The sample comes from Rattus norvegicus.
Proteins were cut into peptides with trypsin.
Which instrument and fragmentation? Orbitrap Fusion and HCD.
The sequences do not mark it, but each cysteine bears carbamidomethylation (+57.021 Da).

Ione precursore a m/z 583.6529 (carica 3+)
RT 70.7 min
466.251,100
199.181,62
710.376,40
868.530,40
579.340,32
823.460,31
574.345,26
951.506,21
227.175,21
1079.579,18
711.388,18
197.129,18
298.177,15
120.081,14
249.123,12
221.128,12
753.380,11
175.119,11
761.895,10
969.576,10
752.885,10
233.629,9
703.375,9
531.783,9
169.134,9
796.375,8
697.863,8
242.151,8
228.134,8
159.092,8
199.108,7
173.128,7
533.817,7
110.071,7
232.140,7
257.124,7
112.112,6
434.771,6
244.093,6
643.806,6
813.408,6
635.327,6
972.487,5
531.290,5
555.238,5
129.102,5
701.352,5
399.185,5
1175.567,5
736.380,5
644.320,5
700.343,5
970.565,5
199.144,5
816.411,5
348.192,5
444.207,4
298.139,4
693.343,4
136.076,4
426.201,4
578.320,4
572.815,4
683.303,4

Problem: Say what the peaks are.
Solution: {"y1 +R": 175.119, "y2 +G": 232.140, "y4 +PH": 466.251, "y4 2+": 233.629, "y5 +L": 579.340, "y6 +M": 710.376, "y7 +L": 823.460, "y9 +QQ": 1079.579, "y12 2+ +DTV": 697.863, "y13 2+ +Q": 761.895, "b2 +LL": 227.175, "y6-NH3": 693.343, "y9-NH3 2+": 531.783, "y13-H2O 2+": 752.885, "y13-NH3 2+": 753.380, "a2": 199.181, "internal-VQ": 228.134, "internal-LQ": 242.151, "internal-QD": 244.093, "internal-QQ": 257.124, "internal-QDTV": 444.207, "imm. H": 110.071}

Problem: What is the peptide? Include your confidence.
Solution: LLQDTVQQLMLPHGR
Confidence: near certain, 99%
Alternatives: none close

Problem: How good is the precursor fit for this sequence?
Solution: Referenced to the computed m/z of 583.6541, the error is -2.0 ppm.